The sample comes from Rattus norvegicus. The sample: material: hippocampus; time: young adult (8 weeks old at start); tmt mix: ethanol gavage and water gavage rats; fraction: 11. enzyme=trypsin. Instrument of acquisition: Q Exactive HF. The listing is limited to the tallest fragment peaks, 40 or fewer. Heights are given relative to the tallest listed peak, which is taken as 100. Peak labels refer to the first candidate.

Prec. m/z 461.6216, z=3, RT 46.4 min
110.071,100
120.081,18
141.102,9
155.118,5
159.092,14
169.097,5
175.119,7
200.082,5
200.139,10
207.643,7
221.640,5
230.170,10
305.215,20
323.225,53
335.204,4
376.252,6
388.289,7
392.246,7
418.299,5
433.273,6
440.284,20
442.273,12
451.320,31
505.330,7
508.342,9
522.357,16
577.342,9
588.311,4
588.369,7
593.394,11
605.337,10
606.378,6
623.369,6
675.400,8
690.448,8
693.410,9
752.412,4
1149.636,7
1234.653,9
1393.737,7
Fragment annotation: y_1 +K[+304.2071] at 451.320, y_2 +A at 522.357, y_3 +A at 593.394, y_4 +P at 690.448, b_1 +[+304.2071]-S at 392.246, b_2 +L at 505.330, b_3 +T at 606.378, b_4 +S at 693.410, b_3-18 at 588.369, b_4-18 at 675.400, whole tag at 305.215
Rank 1: [+304.2071]-SLTSPAAK[+304.2071], 0.99
PTMs: a TMTpro tag on the N-terminus and a TMTpro tag on K8
Molecular formula: C49[13C]14H109N11[15N]4O18
Monoisotopic mass: 1381.8426 Da
Error: +0.3 ppm
Matched intensity: 26%
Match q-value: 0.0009
From protein: Tether containing UBX domain for GLUT4 (Aspscr1, A6HLH6)
Residues: 277-284
Order not shown by the fragments: none